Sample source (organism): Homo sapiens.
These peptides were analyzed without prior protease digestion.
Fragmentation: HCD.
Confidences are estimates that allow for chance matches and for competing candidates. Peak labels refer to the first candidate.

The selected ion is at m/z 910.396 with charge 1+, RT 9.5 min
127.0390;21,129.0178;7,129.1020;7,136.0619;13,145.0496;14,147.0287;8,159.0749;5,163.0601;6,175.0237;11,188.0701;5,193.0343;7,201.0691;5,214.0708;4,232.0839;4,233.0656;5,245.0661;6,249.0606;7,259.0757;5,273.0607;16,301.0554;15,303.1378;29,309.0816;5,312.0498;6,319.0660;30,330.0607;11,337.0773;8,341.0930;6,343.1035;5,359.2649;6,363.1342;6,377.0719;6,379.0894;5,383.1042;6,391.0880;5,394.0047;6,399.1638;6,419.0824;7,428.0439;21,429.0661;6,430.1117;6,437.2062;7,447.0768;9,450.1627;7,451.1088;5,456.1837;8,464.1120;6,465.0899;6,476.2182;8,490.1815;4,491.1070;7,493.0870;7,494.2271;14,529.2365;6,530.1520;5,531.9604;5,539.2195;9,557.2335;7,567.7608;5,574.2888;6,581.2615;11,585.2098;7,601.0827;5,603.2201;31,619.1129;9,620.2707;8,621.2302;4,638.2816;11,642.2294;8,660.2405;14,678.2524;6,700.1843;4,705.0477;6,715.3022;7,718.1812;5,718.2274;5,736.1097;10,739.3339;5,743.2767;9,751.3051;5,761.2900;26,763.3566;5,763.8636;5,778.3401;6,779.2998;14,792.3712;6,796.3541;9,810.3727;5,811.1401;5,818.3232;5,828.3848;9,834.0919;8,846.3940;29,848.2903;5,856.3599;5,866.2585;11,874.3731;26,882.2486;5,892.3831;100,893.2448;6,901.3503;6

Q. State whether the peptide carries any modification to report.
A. Yes, the peptide has oxidation on M8.

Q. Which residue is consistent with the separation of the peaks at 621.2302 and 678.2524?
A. The residue matching the gap of 57.0222 is glycine (G), residue mass 57.0215.

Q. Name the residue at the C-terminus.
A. Leucine or isoleucine, symbol L/I.

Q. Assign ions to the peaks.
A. 363.1342 is internal GM[Oxidation]GT, 399.1638 is b6-H2O, 437.2062 is y4, 456.1837 is b7-H2O, 476.2182 is y5-H2O, 494.2271 is y5, 557.2335 is b8-CH4SO, 581.2615 is y6, 603.2201 is b8-H2O, 620.2707 is y7-H2O, 621.2302 is b8, 638.2816 is y7, 660.2405 is b9-H2O, 678.2524 is b9, 715.3022 is b10-CH4SO, 739.3339 is y8, 751.3051 is a10, 761.2900 is b10-H2O, 778.3401 is y9-H2O, 779.2998 is b10, 796.3541 is y9, 846.3940 is precursor-CH4SO, 892.3831 is precursor-H2O

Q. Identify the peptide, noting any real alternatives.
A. GGGTGSGM[Oxidation]GTL
Reliability: 0.99

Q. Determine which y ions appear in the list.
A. y4, y5, y6, y7, y8 and y9.

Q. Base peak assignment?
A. m/z 892.3831 is due to precursor-H2O, that is, the whole peptide after loss of water.

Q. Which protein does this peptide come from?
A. Tubulin beta-3 chain (TUBB3, Q13509), residues 140 to 150; number of other genes with the same peptide: 9.

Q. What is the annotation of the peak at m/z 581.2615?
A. m/z 581.2615 = y6; the last 6 residues (SGMGTL), charge 1+.